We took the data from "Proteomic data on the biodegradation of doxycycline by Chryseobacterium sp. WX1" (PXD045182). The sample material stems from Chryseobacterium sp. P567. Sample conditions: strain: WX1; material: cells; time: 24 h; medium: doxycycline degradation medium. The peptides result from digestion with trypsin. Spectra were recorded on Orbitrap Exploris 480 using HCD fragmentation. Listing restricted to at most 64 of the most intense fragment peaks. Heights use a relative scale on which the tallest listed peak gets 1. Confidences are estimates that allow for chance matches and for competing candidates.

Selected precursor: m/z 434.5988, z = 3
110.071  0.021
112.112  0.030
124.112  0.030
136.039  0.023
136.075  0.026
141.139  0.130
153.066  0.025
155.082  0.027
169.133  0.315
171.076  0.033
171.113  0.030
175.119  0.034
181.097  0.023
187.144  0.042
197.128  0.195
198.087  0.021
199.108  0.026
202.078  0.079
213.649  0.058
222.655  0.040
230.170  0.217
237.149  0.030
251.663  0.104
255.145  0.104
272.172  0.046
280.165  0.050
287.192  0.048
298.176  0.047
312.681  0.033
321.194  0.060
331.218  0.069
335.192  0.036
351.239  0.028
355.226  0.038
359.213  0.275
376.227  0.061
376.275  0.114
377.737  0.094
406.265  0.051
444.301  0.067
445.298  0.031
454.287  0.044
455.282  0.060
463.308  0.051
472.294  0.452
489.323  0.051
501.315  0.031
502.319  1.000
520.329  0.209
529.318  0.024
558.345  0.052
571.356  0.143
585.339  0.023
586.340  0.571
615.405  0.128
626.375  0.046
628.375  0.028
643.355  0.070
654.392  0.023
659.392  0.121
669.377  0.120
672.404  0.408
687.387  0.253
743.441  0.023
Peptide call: unknown
Precursor neutral mass: 1300.775 Da